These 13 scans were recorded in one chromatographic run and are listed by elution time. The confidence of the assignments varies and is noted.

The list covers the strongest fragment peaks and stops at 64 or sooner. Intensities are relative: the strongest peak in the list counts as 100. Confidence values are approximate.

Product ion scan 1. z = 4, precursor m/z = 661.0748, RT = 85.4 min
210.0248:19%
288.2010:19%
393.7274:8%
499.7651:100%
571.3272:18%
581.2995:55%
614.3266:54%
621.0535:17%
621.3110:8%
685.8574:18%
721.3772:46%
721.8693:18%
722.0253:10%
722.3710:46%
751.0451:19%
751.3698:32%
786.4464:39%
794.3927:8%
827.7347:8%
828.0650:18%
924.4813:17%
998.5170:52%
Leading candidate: ASTESHADVGDKANDALRVNGNELR picked at isotope +2 (strong, 90%)
Assignments:
y16^3 581.30
y17^3 614.33
y13^2 721.38
y21^3 751.05
y2 288.20
y12^2 685.86
y23^3 M+1 828.07
y10^2 571.33
y23^4 621.05
y20^3 722.03
y23^3 827.73

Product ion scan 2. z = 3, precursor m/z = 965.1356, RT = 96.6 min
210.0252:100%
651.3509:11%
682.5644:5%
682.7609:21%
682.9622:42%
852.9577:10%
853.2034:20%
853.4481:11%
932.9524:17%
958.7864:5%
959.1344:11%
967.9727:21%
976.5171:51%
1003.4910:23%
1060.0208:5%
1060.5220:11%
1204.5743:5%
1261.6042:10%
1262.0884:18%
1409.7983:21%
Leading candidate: LGAQDC[Carbamidomethyl]QLAAGSKVHDC[Carbamidomethyl]YGKDVITER picked at isotope +2 (weak, 50%); alternatively LGAQDC[Carbamidomethyl]Q[Deamidated]LAAGSKVHDC[Carbamidomethyl]YGKDVITER picked at isotope +1 (very weak, 5%)
Assignments, taking the likeliest candidate:
y18^2 1003.49
y17^2 967.97
y19^2 M+1 1060.52
y22^2 1261.60
precursor-NH3^3 958.79
y19^2 1060.02

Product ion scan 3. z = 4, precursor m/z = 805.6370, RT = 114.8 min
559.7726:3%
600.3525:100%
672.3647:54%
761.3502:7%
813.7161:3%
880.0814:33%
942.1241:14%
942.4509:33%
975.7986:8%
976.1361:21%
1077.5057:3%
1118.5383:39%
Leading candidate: AGYTSVAEFHYVHHDQAGKPYADPAELSR picked at isotope +3 (weak, 60%)
Assignments:
y6 672.36
y10 1118.54
y23^3 880.08
y25^3 M+1 942.45
y26^3 M+1 976.14
y25^3 942.12
y26^3 975.80
b8-H2O 761.35
y19^2 1077.51
y10^2 559.77

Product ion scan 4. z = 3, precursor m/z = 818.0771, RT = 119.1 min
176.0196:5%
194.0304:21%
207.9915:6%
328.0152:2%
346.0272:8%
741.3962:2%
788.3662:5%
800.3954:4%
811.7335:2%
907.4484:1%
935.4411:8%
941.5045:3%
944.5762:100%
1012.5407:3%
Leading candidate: SRGMEVQFPYDKASIGHEGTLK picked at isotope +2 (weak, 60%)
Assignments:
b8 935.44
b7 788.37
y9 941.50
y10 1012.54
precursor-NH3^3 811.73
a8 907.45

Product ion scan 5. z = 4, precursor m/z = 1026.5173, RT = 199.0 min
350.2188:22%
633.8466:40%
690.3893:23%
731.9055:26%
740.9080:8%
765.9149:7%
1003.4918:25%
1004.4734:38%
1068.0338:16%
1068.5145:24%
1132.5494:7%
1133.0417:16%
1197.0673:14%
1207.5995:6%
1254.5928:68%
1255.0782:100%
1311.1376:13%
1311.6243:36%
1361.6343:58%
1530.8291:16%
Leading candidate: VLHSFKEGPGTLITIDEEESMEQPIISGIAFNRDEAK picked at isotope +2 (strong, 90%)
Assignments:
y22^2 1254.59
y24^2 1361.63
b12^2 633.85
b14-H2O^2 731.91
y18^2 1003.49
y29^3 1068.51
b13^2 690.39
b3 350.22
y14 1530.83
y20^2 M+1 1133.04
y19^2 1068.03
y21^2 1197.07
y23^2 1311.14
b14^2 740.91
y20^2 1132.55
y14^2 765.91
y11 1207.60

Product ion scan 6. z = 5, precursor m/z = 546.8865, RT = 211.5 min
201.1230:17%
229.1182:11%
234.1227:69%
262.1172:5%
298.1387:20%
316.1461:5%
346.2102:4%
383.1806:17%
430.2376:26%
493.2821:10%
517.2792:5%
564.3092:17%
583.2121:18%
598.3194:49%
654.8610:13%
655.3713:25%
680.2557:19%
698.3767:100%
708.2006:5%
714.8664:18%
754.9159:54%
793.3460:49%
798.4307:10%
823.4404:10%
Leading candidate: SQHDDPLLDSLLSLC[Carbamidomethyl]VLHQKPASR picked at isotope +1 (strong, 90%)
Assignments:
y12^2 698.38
y13^2 754.92
y10^2 598.32
b7 793.35
y4 430.24
int LDS-H2O 298.14
b6 680.26
b5 583.21
int SL 201.12
y11^2 654.86
int LD 229.12
y7 823.44
int LDS 316.15

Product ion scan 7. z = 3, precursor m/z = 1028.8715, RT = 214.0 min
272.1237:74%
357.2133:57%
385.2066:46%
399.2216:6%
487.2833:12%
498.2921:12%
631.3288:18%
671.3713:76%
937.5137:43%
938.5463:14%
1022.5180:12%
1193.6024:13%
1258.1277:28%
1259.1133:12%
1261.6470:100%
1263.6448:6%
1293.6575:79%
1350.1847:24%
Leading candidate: VGDIIAEDQVVADVMTDKATVEIPSPVSGK picked at isotope +1 (strong, 90%)
Assignments:
y25^2 1293.66
y7 671.37
b3 272.12
a4 357.21
b4 385.21
y24^2 1258.13
y26^2 1350.18
y23^2 1193.60
y20^2 1022.52
b5 498.29
y5 487.28
int GDII 399.22

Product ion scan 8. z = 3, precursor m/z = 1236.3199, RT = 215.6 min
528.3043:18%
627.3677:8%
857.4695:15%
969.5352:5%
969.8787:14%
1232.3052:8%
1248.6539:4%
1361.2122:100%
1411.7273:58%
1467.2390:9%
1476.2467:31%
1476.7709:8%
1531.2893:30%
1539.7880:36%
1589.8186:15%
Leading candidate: TLIEAVQQTPGAGLTAAIDRPDSSLVGADAGELAALGR picked at isotope +2 (weak, 40%); alternatively TLIEAVQQTPGAGLTAAVDRPDSTLVGADAGELAALGR picked at isotope +2 (very weak, 15%)
Assignments, taking the likeliest candidate:
y29^2 1361.21
y30^2 1411.73
y32^2 1539.79
y32-NH3^2 1531.29
b5 528.30
y9 857.47
y31-NH3^2 1467.24
b6 627.37
y26^2 1248.65

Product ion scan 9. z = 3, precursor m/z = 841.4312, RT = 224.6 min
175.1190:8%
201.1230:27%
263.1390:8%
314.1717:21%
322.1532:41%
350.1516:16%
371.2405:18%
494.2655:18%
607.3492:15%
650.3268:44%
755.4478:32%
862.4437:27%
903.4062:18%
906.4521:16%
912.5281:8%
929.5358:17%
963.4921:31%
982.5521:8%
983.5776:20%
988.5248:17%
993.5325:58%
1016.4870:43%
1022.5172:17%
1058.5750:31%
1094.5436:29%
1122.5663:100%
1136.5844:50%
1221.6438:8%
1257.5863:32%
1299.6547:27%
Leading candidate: VPHNLNLSFNYVEGESLLM[Oxidation]SLK picked at isotope +2 (strong, 90%)
Assignments:
y10 1122.57
y9 993.53
b10 1136.58
b11^2 650.33
y10-CH4SO 1058.58
b11 1299.65
y4 494.27
y9-CH4SO 929.54
y5 607.35
y11 1221.64

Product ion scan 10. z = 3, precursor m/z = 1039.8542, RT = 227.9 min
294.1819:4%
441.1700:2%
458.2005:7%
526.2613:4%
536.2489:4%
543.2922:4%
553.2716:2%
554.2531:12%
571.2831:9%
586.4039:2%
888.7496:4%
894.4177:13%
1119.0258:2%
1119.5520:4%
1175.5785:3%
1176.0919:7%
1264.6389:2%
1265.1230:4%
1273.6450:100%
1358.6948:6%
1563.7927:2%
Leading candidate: ASNQGIPVILDDQSDAGQAYSDAVDRLLGK picked at isotope +1 (weak, 60%)
Assignments:
y24^2 1273.65
b6-NH3 554.25
b6 571.28
b5 458.20
y26^2 1358.69
y24-NH3^2 1265.12
a6 543.29
y22^2 1175.58
b6-H2O 553.27
y21^2 1119.03
y24-H2O^2 1264.64
b5-NH3 441.17
y5 586.40

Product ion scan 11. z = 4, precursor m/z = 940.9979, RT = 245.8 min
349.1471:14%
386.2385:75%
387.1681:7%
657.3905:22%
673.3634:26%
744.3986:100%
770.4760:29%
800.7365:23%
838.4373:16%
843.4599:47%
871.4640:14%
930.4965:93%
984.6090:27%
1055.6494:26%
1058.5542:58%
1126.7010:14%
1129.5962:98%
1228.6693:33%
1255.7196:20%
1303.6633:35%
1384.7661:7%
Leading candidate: QM[Oxidation]GVPVHINIEEIRKPELDAMLVAQSVAQQLER picked at isotope +3 (very weak, 25%); alternatively QMGVPVHINIEEIRKPELDAM[Oxidation]LVAQSVAQQLER picked at isotope +3 (very weak, 25%); alternatively QM[Oxidation]GVPVHIN[Deamidated]IEEIRKPELDAMLVAQSVAQQLER picked at isotope +2 (very weak, 5%)
Assignments, taking the likeliest candidate:
y6 744.40
y10 1129.60
y8 930.50
y9 1058.55
y7 843.46
y11 1228.67
y5 673.36

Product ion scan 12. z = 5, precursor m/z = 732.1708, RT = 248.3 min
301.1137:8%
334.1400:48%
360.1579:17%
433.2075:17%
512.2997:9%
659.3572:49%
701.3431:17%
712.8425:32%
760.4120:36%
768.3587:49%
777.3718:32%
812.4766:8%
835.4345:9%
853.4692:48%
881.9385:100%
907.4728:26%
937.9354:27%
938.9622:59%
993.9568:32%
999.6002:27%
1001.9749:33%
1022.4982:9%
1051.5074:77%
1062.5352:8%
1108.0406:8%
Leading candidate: ILGPISASNIEVDMIVQNVAHDNTTDFTFTVHR picked at isotope +2 (moderate, 80%); alternatively ILGPISAANIEVDM[Oxidation]IVQNVAHDNTTDFTFTVHR picked at isotope +2 (very weak, 10%)
Assignments, taking the likeliest candidate:
y18^2 1051.51
y5 659.36
b9 853.47
y6 760.41
y17^2 1001.97
y16^2 937.94
y7 907.47
y18^3 701.34
int DMI 360.16
y8 1022.50
y4 512.30
y19^2 1108.04

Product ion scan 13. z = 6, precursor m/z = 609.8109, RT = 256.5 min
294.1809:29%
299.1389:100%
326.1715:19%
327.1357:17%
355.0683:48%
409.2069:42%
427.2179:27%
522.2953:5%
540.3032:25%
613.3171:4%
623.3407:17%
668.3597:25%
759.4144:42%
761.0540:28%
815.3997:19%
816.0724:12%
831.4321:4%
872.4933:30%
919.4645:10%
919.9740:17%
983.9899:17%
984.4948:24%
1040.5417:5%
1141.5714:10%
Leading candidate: LTPDLTLQYYYSNLEDFYKQHFLGATHVFK picked at isotope +2 (moderate, 80%); alternatively LTPDLTLQYYYSN[Deamidated]LEDFYKQHFLGATHVFK picked at isotope +1 (very weak, 5%)
Assignments, taking the likeliest candidate:
int YY-CO 299.14
y7 759.41
b4-H2O 409.21
y8 872.49
y2 294.18
y19^3 761.05
b4 427.22
int PDLTLQ 668.36
b5 540.30
y16^2 M+1 984.49
int PDL 326.17
y20^3 815.40
int YY 327.14
y16^2 983.99
y15^2 M+1 919.97
b6-H2O 623.34
y15^2 919.46
b5-H2O 522.30
y17^2 1040.54
y15^3 613.32

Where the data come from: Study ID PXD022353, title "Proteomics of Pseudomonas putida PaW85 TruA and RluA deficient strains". The biological source of the sample is Pseudomonas putida KT2440. The sample: strain: PaW85 (KT2440 isogenic); material: whole cells; genotype: truA deletion; medium: M9 glucose + casamino acids; time: mid-log phase. Enzyme used for proteolysis: trypsin. Instrument used: LTQ Orbitrap XL.